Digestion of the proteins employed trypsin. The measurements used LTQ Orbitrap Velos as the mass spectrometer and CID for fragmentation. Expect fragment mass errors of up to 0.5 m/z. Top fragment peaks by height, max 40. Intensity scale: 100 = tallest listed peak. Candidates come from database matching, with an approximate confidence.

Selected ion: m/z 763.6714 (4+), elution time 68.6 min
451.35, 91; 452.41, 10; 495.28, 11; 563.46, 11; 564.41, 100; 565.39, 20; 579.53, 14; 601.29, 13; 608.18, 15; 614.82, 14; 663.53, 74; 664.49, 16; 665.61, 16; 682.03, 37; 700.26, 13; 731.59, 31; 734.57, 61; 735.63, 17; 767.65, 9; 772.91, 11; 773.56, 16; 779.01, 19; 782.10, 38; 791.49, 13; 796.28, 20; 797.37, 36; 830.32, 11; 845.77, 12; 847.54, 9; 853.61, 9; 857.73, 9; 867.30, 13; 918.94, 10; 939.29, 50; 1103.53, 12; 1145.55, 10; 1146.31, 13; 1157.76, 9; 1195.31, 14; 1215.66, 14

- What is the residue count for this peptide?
  It contains 22 residues.

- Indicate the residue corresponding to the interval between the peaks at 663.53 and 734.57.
  Gap of 71.04 observed, consistent with residue mass 71.04 for alanine (A).

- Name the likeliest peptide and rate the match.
  [Acetyl]-ASEK[iTRAQ8plex]PQDLM[Oxidation]VTC[Carbamidomethyl]TAPVNIAVIK[iTRAQ8plex], probability 99%

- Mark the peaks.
  * 451.35 = y1
* 452.41 = y1 M+1
* 564.41 = y2
* 565.39 = y2 M+1
* 579.53 = y8^2
* 663.53 = y3
* 664.49 = y3 M+1
* 682.03 = b9^2
* 731.59 = b10^2
* 734.57 = y4
* 735.63 = y4 M+1
* 772.91 = b11-H2O^2
* 782.10 = b11^2
* 796.28 = y12^2
* 845.77 = y13^2
* 847.54 = y5
* 918.94 = y14^2
* 1103.53 = b17^2
* 1145.55 = y18^2
* 1157.76 = y8
* 1195.31 = b19^2
* 1215.66 = b8

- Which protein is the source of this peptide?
  Diphosphomevalonate decarboxylase (Mvd, Q62967, Rattus norvegicus), residues 2 to 23.

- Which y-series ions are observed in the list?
  y1, y2, y3, y4, y5, y8, y12, y13, y14 and y18.